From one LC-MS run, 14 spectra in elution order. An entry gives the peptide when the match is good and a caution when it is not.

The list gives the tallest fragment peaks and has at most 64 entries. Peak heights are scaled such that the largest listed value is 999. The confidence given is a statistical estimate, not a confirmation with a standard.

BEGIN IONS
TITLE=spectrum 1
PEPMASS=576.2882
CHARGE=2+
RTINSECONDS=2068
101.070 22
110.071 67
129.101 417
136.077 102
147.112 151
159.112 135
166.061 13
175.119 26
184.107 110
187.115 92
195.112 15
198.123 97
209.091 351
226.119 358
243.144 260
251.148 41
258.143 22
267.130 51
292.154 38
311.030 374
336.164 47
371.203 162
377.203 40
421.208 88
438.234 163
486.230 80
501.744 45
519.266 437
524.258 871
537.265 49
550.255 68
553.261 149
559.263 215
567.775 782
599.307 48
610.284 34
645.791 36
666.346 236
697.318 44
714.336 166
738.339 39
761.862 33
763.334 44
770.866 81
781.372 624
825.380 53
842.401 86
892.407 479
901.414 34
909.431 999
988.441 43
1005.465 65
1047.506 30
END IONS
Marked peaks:
ion	m/z
y1	147.112
y3	438.234
y4	553.261
y5	666.346
y6	781.372
y7	909.431
y8^2	519.266
b2	243.144
b3	371.203
b4	486.230
b6	714.336
b7	842.401
b8	1005.465
y1-H2O	129.101
y3-NH3	421.208
y7-NH3	892.407
b2-NH3	226.119
b6-NH3	697.318
b7-NH3	825.380
b8-NH3	988.441
precursor-NH3^2	567.775
imm Q	101.070
imm Y	136.077
Candidate: NKQDLDQYK [secure]
Modifications: none | Formula: C49H78N14O18 | Monoisotopic mass: 1150.5619 Da | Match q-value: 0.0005 | Residues whose order the peaks leave open: none

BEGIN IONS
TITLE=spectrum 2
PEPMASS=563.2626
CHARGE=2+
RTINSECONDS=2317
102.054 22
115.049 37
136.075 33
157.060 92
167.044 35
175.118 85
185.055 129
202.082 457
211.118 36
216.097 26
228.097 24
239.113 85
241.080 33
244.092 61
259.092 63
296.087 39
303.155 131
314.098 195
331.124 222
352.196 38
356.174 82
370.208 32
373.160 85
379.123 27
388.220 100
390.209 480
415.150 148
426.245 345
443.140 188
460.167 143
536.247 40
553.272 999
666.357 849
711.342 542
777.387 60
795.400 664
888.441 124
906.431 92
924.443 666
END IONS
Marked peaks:
ion	m/z
y1	175.118
y3	390.209
y4	553.272
y5	666.357
y6	795.400
y7	924.443
b2	202.082
b3	331.124
b4	460.167
y4-NH3	536.247
y6-H2O	777.387
y7-H2O	906.431
b2-NH3	185.055
b3-NH3	314.098
b4-NH3	443.140
internal SQ	216.097
internal EE-H2O	241.080
internal NE	244.092
internal EE	259.092
imm E	102.054
imm Y	136.075
Candidate: SNEELYSQR [secure]
Modifications: none | Formula: C46H72N14O19 | Monoisotopic mass: 1124.5098 Da | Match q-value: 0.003 | Residues whose order the peaks leave open: S1-N2, S7-Q8

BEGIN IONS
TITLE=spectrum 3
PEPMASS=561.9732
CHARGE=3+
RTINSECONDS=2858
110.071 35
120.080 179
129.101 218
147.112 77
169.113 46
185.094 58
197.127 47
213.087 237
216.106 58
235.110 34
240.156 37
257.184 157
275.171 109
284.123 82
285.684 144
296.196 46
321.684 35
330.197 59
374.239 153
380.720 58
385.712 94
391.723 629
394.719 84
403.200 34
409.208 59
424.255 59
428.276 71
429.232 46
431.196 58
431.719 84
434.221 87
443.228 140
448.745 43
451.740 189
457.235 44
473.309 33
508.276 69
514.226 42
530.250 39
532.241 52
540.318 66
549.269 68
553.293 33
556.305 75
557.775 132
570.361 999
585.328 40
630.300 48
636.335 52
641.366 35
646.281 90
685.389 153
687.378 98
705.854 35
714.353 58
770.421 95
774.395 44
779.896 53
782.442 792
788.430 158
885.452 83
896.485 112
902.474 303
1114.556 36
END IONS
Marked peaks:
ion	m/z
y1	147.112
y2	275.171
y3	374.239
y4	473.309
y5	570.361
y5^2	285.684
y6	685.389
y7	782.442
y7^2	391.723
y8	896.485
y8^2	448.745
b2^2	129.101
b5	540.318
b6	687.378
b7	788.430
b7^2	394.719
b8	902.474
b8^2	451.740
b10	1114.556
b10^2	557.775
y13-NH3^2	705.854
b3-NH3^2	169.113
b7-H2O	770.421
b7-H2O^2	385.712
b8-NH3	885.452
b8-NH3^2	443.228
b10-NH3^2	549.269
precursor-NH3^3	556.305
internal PD-CO	185.094
internal PV	197.127
internal PD	213.087
internal PAD	284.123
internal PVV	296.196
internal PDPV	409.208
internal PVVQ	424.255
internal PDPVV	508.276
internal PADFT	532.241
internal PDPVVQ	636.335
internal PADFTN	646.281
imm F	120.080
Candidate: KKPADFTNPDPVVQK [secure]
Modifications: none | Formula: C76H122N20O23 | Monoisotopic mass: 1682.8992 Da | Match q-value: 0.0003 | Residues whose order the peaks leave open: P3-D5

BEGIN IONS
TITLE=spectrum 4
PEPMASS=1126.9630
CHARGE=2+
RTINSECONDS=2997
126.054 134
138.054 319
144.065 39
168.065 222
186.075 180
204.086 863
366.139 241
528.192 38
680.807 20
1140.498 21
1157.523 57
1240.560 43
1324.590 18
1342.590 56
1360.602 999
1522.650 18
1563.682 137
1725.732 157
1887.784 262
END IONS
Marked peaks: none
Candidate: unknown

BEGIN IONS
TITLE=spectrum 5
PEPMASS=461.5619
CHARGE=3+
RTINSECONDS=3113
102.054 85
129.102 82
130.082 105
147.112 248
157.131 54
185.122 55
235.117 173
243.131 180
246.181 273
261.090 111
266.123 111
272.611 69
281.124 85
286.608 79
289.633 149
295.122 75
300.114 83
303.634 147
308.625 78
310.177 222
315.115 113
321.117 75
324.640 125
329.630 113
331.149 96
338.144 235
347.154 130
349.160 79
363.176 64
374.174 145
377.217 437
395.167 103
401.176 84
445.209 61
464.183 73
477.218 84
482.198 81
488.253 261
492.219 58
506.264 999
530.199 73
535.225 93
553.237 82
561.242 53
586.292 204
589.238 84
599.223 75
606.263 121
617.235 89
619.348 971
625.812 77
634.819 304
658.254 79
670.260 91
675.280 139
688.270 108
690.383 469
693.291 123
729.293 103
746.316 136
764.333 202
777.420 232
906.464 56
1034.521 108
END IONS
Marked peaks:
ion	m/z
y1	147.112
y2	246.181
y3	377.217
y4	506.264
y5	619.348
y5^2	310.177
y1-H2O	129.102
y4-H2O	488.253
b8-H2O	746.316
internal IEM	374.174
imm E	102.054
Candidate: SGSMSGEKIEMVK [favoured]

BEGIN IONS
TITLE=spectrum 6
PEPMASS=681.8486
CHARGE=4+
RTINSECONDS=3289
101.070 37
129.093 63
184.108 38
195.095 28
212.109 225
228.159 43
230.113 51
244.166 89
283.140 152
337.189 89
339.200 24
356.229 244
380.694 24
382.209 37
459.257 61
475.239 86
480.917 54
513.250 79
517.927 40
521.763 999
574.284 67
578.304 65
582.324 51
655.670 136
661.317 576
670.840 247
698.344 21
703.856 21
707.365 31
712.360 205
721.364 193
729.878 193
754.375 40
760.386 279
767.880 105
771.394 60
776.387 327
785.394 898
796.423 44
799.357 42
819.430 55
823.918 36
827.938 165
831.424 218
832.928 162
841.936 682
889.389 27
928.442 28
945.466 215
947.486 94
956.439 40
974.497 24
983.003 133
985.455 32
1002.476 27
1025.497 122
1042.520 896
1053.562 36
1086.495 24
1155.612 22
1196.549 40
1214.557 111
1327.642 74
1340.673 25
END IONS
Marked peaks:
ion	m/z
y2	244.166
y4	459.257
y5	574.284
y6	661.317
y7	760.386
y7^2	380.694
y8	831.424
y9	945.466
y10	1042.520
y10^2	521.763
y11	1155.612
y11^2	578.304
b3	356.229
b5	582.324
b7	796.423
b9	1053.562
b12	1340.673
b12^2	670.840
b13^2	721.364
b14^2	785.394
b15^2	841.936
b17^2	947.486
b18^2	983.003
b18^3	655.670
y9-NH3	928.442
y10-NH3	1025.497
y10-NH3^2	513.250
b3-NH3	339.200
b13-H2O^2	712.360
b14-H2O^2	776.387
b15-H2O^2	832.928
b18-NH3^2	974.497
internal TQ	230.113
internal PNA	283.140
internal PNAV	382.209
imm Q	101.070
Candidate: KVQPEVDKETGETQIPNAVSDNTPK [secure]
Modifications: none | Formula: C115H190N32O44 | Monoisotopic mass: 2723.3614 Da | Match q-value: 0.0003 | Residues whose order the peaks leave open: K1-Q3, P4-E5, V6-D7, K8-E9, T10-E12, N22-T23, P24-K25

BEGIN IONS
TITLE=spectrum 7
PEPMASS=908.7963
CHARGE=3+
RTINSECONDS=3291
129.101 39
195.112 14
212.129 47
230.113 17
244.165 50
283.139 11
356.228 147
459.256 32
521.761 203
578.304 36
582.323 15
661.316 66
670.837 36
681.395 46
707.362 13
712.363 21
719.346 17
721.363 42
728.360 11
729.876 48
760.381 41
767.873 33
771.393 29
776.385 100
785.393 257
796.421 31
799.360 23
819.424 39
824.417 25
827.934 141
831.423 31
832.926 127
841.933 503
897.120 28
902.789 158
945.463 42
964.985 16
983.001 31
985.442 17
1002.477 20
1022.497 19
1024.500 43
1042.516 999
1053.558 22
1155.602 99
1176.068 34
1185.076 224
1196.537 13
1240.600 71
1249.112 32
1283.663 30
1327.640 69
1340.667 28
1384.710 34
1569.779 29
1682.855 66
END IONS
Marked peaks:
ion	m/z
y2	244.165
y4	459.256
y6	661.316
y7	760.381
y8	831.423
y9	945.463
y10	1042.516
y10^2	521.761
y11	1155.602
y11^2	578.304
y12	1283.663
y13	1384.710
y18^2	964.985
y19^2	1022.497
y22^2	1185.076
y23^2	1249.112
b3	356.228
b5	582.323
b6	681.395
b7	796.421
b9	1053.558
b12	1340.667
b12^2	670.837
b13^2	721.363
b14	1569.779
b14^2	785.393
b15	1682.855
b15^2	841.933
b18^2	983.001
y1-H2O	129.101
y10-H2O	1024.500
y22-H2O^2	1176.068
y23-NH3^2	1240.600
b13-H2O^2	712.363
b14-H2O^2	776.385
b15-H2O^2	832.926
precursor-H2O^3	902.789
internal TQ	230.113
internal PNA	283.139
Candidate: KVQPEVDKETGETQIPNAVSDNTPK [secure]
Modifications: none | Formula: C115H190N32O44 | Monoisotopic mass: 2723.3614 Da | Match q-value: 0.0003 | Residues whose order the peaks leave open: K1-V2, P4-E5, K8-E9, T10-E12, S20-D21, N22-T23, P24-K25

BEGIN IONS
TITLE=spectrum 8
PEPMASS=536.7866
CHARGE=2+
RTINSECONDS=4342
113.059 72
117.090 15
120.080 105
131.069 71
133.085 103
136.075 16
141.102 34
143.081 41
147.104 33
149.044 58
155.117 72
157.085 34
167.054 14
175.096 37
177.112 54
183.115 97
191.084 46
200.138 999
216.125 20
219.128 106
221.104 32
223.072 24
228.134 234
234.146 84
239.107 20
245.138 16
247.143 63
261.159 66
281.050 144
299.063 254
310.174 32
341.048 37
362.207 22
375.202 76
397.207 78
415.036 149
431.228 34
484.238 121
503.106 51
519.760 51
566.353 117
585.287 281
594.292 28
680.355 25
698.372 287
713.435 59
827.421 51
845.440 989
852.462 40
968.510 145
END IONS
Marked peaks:
ion	m/z
y2	234.146
y3	397.207
y4	484.238
y5	585.287
y6	698.372
y7	845.440
b2	228.134
b3	375.202
y6-H2O	680.355
y7-H2O	827.421
a2	200.138
internal IF	261.159
internal FLT	362.207
imm F	120.080
imm Y	136.075
Candidate: NIFLTSYSK [probable]
Modifications: none | Formula: C50H77N11O15 | Monoisotopic mass: 1071.5601 Da | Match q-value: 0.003 | Residues whose order the peaks leave open: N1-I2, S8-K9

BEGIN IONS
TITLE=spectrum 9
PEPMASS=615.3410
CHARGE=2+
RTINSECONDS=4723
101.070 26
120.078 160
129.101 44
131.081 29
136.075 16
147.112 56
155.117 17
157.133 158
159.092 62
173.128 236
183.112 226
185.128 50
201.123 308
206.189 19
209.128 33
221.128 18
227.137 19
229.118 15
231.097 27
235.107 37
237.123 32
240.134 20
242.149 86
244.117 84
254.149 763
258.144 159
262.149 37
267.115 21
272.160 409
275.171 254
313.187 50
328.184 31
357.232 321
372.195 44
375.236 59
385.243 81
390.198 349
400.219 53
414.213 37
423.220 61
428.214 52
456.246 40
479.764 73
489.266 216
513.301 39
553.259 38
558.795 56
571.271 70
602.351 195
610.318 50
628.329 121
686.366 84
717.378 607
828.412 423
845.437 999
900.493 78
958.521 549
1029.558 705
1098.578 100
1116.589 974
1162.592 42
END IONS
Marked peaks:
ion	m/z
y1	147.112
y2	275.171
y3	390.198
y4	489.266
y5	602.351
y6	717.378
y7	845.437
y7^2	423.220
y8	958.521
y8^2	479.764
y9	1029.558
y10	1116.589
y10^2	558.795
b2	201.123
b3	272.160
b4	385.243
b5	513.301
b6	628.329
y1-H2O	129.101
y2-NH3	258.144
y7-NH3	828.412
y7-H2O^2	414.213
y10-H2O	1098.578
b2-H2O	183.112
b3-H2O	254.149
b6-H2O	610.318
a2	173.128
internal AI-CO	157.133
internal AI	185.128
internal DL	229.118
internal IQ	242.149
internal AIQ	313.187
internal DLV	328.184
internal SAIQ	400.219
internal AIQD	428.214
internal QDLV	456.246
imm Q	101.070
Candidate: ISAIQDLVDQK [secure]
Modifications: none | Formula: C53H92N14O19 | Monoisotopic mass: 1228.6663 Da | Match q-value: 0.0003 | Residues whose order the peaks leave open: none

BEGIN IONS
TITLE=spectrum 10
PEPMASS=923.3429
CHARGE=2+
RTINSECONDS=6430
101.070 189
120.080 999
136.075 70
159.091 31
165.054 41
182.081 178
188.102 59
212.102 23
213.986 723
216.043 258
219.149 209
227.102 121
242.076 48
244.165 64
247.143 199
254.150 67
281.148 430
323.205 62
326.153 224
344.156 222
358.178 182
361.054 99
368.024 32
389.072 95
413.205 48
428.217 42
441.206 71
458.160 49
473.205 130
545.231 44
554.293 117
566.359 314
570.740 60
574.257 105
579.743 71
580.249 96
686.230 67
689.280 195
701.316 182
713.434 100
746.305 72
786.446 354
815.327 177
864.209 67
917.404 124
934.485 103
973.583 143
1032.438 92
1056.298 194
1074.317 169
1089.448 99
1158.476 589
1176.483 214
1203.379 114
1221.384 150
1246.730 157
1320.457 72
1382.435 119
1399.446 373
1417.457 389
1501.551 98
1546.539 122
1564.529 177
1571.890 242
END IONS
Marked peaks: none
Candidate: not identified

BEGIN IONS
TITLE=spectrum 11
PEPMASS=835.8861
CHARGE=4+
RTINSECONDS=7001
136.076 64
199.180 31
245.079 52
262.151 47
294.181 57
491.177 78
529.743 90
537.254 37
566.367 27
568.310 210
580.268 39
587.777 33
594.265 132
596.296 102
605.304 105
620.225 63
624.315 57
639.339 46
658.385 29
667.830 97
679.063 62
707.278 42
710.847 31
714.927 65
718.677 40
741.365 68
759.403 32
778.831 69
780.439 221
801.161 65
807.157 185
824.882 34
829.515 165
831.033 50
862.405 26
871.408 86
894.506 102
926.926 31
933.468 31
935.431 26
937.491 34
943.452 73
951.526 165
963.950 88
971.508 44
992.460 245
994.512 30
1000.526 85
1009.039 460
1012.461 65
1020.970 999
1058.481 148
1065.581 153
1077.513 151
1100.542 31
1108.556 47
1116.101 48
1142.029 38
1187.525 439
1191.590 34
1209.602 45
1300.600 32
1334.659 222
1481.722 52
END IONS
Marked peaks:
ion	m/z
y2	294.181
y5	624.315
y8	971.508
y9	1100.542
y11	1334.659
y11^2	667.830
y12	1481.722
y12^2	741.365
y14^2	871.408
y15^2	935.431
y16^2	963.950
y17^2	992.460
y18^2	1020.970
y19^2	1077.513
y19^3	718.677
y20^2	1142.029
b5	568.310
b8	943.452
b9	1058.481
b9^2	529.743
b10	1187.525
b10^2	594.265
b11	1300.600
y14-H2O^2	862.405
y15-NH3^2	926.926
y18-NH3^2	1012.461
internal DE	245.079
internal PDYD	491.177
internal PDYDE	620.225
imm Y	136.076
Candidate: KPNDIPDYDEIGGGQEMFPHEYAISGWFK [uncertain]; alternatively KPNDLPDYDEIGGGQEMFPHEYAISGWFK [uncertain]

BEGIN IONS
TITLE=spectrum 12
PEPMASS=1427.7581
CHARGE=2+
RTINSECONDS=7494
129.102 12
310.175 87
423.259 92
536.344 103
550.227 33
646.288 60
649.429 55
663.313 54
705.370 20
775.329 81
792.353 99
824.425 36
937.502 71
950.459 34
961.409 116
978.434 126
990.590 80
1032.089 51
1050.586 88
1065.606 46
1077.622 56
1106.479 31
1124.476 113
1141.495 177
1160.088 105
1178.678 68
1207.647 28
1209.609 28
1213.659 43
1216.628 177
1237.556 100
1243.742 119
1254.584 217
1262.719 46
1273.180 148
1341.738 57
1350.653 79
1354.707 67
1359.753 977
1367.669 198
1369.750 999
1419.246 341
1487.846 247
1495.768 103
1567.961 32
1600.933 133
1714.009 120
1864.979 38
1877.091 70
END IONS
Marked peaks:
ion	m/z
y2	310.175
y5	663.313
y11	1359.753
y13	1600.933
y14	1714.009
b10	1141.495
b11	1254.584
b13	1495.768
b22^2	1273.180
b23^2	1354.707
y1-H2O	129.102
y5-NH3	646.288
y11-H2O	1341.738
b10-NH3	1124.476
b11-NH3	1237.556
precursor-NH3^2	1419.246
Candidate: EISAQTFSYNLKINLSRIISHEYK [probable]
Modifications: none | Formula: C129H204N34O39 | Monoisotopic mass: 2853.5025 Da | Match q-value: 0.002 | Residues whose order the peaks leave open: E1-N10, K12-I13, N14-I19, S20-E22

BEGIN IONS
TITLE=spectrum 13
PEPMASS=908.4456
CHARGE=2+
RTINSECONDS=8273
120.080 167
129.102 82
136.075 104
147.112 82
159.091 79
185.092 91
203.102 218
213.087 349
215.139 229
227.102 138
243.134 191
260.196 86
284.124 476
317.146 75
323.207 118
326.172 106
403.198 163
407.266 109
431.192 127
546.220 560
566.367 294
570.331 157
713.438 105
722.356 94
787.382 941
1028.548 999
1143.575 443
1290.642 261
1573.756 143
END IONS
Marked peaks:
ion	m/z
y1	147.112
y2	260.196
y3	407.266
y4	570.331
y8	1028.548
y9	1143.575
y10	1290.642
y13	1573.756
y13^2	787.382
b2	243.134
y1-H2O	129.102
a2	215.139
internal PD-CO	185.092
internal PD	213.087
internal EP	227.102
internal PDA	284.124
internal PDAF	431.192
internal PDAFD	546.220
imm F	120.080
imm Y	136.075
Candidate: LEPDAFDPDFVYFLK [secure]
Modifications: none | Formula: C89H122N16O25 | Monoisotopic mass: 1814.8767 Da | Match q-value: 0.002 | Residues whose order the peaks leave open: L1-E2, P3-A5, P8-V11

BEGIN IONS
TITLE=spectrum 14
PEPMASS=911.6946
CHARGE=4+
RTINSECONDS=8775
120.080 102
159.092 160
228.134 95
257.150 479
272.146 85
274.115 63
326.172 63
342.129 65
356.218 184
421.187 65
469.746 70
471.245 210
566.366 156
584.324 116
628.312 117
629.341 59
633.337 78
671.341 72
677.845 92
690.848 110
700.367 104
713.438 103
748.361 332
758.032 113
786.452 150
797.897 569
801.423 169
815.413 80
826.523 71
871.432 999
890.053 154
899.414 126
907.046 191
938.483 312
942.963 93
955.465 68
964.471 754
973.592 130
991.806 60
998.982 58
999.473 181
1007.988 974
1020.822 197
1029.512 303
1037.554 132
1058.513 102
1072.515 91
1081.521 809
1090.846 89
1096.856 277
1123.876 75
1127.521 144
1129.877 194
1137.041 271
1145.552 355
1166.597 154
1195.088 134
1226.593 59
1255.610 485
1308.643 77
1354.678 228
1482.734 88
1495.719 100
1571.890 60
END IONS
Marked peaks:
ion	m/z
y7	899.414
y9	1127.521
y12	1482.734
y16^2	999.473
y24^3	991.806
b12	1354.678
b12^2	677.845
imm F	120.080
Candidate: EALQNDLNKLSQEYQEEEKLNDLYFDEIGR [uncertain]

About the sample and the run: The sample was digested using trypsin. Source instrument: LTQ Orbitrap Elite.